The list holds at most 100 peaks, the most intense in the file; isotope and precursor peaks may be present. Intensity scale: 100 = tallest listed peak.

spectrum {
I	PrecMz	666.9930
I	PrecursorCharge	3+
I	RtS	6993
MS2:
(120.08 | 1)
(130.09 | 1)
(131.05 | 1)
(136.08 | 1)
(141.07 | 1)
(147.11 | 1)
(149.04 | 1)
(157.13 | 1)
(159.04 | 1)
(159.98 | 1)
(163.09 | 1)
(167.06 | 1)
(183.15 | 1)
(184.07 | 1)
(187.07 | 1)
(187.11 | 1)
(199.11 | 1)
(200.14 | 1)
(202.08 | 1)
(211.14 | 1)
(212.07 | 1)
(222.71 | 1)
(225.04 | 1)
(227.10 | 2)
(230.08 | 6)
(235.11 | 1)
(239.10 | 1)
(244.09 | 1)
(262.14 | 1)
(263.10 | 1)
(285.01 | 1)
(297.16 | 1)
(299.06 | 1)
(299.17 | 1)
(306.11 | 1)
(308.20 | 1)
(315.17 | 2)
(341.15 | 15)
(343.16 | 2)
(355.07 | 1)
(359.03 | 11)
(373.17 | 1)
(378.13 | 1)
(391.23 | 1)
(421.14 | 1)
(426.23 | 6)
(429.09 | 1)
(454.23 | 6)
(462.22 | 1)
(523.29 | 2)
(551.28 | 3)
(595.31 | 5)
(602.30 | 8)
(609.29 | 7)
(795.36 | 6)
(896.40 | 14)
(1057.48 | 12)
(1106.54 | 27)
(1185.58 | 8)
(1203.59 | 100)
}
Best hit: (carb)-DAIPENLPPLTADFAEDK (0.40)
Precursor neutral mass: 1997.957 Da
Peak labels:
m/z 1203.59: y11
m/z 1106.54: y10
m/z 341.15: int. PEN
m/z 896.40: y8
m/z 602.30: y11^2
m/z 1185.58: y11-18
m/z 609.29: y5
m/z 454.23: int. IPEN
m/z 230.08: b2
m/z 795.36: y7
m/z 595.31: int. PPLTAD
m/z 551.28: int. PENLP
m/z 227.10: int. PE
m/z 315.17: a3
m/z 343.16: b3
m/z 462.22: y4
m/z 262.14: y2
m/z 263.10: int. DF
m/z 199.11: int. PE-28
m/z 120.08: Imm-F
m/z 159.04: b1
m/z 202.08: a2
m/z 373.17: y3-18
m/z 308.20: int. LPP
m/z 187.07: int. AD
m/z 212.07: b2-18
m/z 244.09: int. EN
m/z 183.15: int. IP-28
m/z 147.11: y1
m/z 211.14: int. IP
m/z 235.11: int. DF-28
m/z 131.05: a1
m/z 130.09: y1-17

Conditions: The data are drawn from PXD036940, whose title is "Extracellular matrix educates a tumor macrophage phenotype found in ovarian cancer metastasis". Species: Homo sapiens. Decellularized tissue sections; ECM enriched, solubilized in 8 M urea, reduced, alkylated, Lys-C and trypsin digested; label-free nanoUPLC-MS/MS (Orbitrap), Mascot search. Experimental condition: clinical group: ovarian cancer metastasis; extract: ECM enrichment, urea solubilization, trypsin digest. Digest: trypsin. Acquisition instrument: Q Exactive.